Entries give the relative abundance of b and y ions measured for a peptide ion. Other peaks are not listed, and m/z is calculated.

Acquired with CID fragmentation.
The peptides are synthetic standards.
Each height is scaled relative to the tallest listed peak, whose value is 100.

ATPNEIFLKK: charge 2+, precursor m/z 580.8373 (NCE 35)
494.795	100	y8^2
535.360	1	y4
545.319	3	y9^2
648.444	2	y5
777.487	1	y6
988.583	10	y8

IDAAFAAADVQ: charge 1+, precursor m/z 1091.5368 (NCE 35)
432.209	2	y4
503.246	5	y5
518.261	2	b5
574.283	4	y6
589.298	4	b6
660.335	9	b7
721.352	4	y7
731.372	13	b8
846.399	34	b9
863.426	2	y9
945.468	100	b10

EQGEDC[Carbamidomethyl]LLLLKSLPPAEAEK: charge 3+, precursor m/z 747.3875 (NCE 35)
276.155	2	y2
322.666	2	y6^2
347.193	1	y3
371.193	31	y7^2
427.735	3	y8^2
444.173	1	b4
471.251	1	y9^2
476.235	2	y4
535.298	8	y10^2
547.272	7	y5
559.199	2	b5
591.840	7	y11^2
644.325	12	y6
648.382	15	y12^2
650.334	3	b11^2
693.850	4	b12^2
704.924	13	y13^2
719.230	13	b6
741.378	100	y7
761.466	6	y14^2
798.919	2	b14^2
832.314	1	b7
841.482	17	y15^2
847.445	2	b15^2
854.462	5	y8
882.964	1	b16^2
898.995	42	y16^2
941.494	15	y9
945.398	3	b8
963.516	12	y17^2
983.004	13	b18^2
992.027	53	y18^2
1047.525	4	b19^2
1058.482	2	b9
1069.589	2	y10
1171.566	3	b10

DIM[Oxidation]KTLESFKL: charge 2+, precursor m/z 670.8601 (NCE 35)
229.118	9	b2
260.197	26	y2
312.174	4	y5^2
376.154	17	b3
407.265	12	y3
424.215	1	b7^2
467.731	1	b8^2
483.287	5	y8^2
494.297	57	y4
504.249	10	b4
541.265	8	b9^2
556.805	100	y9^2
605.296	47	b5
613.347	94	y10^2
623.340	30	y5
718.380	18	b6
736.424	26	y6
837.472	64	y7
847.423	53	b7
934.455	16	b8
965.567	37	y8
1081.523	66	b9
1112.602	14	y9
1209.618	3	b10

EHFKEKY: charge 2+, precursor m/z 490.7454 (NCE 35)
267.109	40	b2
310.176	40	y2
400.208	80	b6^2
414.177	40	b3
426.224	80	y6^2
439.219	40	y3
567.314	40	y4
714.382	100	y5

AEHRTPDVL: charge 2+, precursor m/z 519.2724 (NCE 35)
201.087	3	b2
231.170	4	y2
338.146	5	b3
404.191	53	b7^2
419.233	62	y7^2
443.250	8	y4
453.725	100	b8^2
483.754	5	y8^2
494.247	6	b4
544.298	4	y5
595.295	11	b5
700.399	8	y6
807.374	9	b7
837.458	6	y7
906.443	5	b8

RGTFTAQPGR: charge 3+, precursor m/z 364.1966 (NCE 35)
165.100	11	y3^2
175.119	1	y1
229.130	10	y4^2
232.140	3	y2
264.648	8	y5^2
282.150	8	b5^2
315.178	4	b3
317.669	42	b6^2
329.193	100	y3
381.698	61	b7^2
430.225	1	b8^2
439.230	2	y8^2
457.252	40	y4
458.735	11	b9^2
462.246	8	b4
528.289	6	y5
563.294	20	b5
634.331	17	b6
762.389	5	b7

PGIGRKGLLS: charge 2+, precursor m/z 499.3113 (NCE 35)
155.081	4	b2
219.134	3	y2
268.166	2	b3
390.248	8	b8^2
422.274	8	y8^2
446.790	100	b9^2
450.785	14	y9^2
481.288	10	b5
517.334	1	y5
609.383	4	b6
666.405	2	b7
730.457	8	y7
779.489	6	b8
843.541	4	y8
892.573	2	b9
900.562	4	y9

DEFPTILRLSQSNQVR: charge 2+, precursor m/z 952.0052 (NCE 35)
603.321	1	y5
731.379	2	y6
756.436	5	y13^2
818.411	4	y7
829.970	70	y14^2
894.492	100	y15^2
931.496	10	y8
972.515	1	b8
1085.599	1	b9
1300.690	2	b11
1629.823	1	b14
1728.891	3	b15